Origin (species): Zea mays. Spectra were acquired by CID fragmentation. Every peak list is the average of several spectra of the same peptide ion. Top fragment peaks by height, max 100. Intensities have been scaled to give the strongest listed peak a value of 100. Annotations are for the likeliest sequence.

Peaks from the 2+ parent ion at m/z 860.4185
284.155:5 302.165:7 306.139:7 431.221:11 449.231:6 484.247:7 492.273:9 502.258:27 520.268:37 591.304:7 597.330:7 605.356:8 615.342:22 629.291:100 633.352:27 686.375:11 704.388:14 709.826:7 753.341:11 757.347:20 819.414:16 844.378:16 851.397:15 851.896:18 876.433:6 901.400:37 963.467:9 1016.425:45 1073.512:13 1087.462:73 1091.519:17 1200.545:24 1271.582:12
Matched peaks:
629.291: y6
757.347: y7 +Q
844.378: y8 +S
901.400: y9 +G
1016.425: y10 +D
1087.462: y11 +A
1200.545: y12 +I
1271.582: y13 +A
709.826: y14 2+ +F
753.341: y15 2+ +S
302.165: b3 +TLS
449.231: b4 +F
520.268: b5 +A
633.352: b6 +I
704.388: b7 +A
819.414: b8 +D
876.433: b9 +G
963.467: b10 +S
1091.519: b11 +Q
284.155: b3-H2O
431.221: b4-H2O
502.258: b5-H2O
615.342: b6-H2O
686.375: b7-H2O
1073.512: b11-H2O
492.273: a5
605.356: a6
851.397: parent-H2O 2+
851.896: parent-NH3 2+
306.139: SFA internal
Sequence: TLSFAIADGSQPGNEGR
Estimated probability: 99%
Modifications: none
Calculated mass: 1718.8224 Da
Intensity explained: 97%
Bonds covered: 10 of 16
Order taken from the database: T1-L2, P12-R17